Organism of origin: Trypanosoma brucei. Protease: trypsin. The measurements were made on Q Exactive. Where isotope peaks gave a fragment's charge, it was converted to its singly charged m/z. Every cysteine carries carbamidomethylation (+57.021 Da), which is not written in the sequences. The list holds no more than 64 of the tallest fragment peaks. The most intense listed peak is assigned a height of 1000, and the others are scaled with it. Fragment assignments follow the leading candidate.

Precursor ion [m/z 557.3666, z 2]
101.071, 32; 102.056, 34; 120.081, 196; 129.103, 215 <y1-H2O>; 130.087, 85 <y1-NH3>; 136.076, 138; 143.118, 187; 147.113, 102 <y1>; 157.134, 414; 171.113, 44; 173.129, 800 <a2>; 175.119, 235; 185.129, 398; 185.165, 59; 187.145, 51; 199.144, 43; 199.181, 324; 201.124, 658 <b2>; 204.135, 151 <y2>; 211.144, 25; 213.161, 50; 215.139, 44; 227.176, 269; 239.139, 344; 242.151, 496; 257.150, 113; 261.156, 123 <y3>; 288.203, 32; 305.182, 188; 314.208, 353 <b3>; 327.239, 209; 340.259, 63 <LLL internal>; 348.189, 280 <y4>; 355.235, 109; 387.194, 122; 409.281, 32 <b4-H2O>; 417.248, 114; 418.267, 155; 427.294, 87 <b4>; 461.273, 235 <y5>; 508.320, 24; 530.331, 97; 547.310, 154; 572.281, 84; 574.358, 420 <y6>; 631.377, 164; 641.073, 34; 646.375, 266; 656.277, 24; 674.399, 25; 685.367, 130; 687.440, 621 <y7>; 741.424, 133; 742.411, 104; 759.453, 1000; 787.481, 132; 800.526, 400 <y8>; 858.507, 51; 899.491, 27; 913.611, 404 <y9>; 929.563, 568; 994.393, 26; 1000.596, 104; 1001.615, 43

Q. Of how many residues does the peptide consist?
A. 11 residues in total.

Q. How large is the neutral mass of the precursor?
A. The value is 1112.719 Da, the product of (m/z − 1.00728) and 2.

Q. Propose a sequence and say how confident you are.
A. SLLLLLLSGGK
Confidence: confident
Not ruled out: n/a

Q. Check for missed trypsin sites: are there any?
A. None present.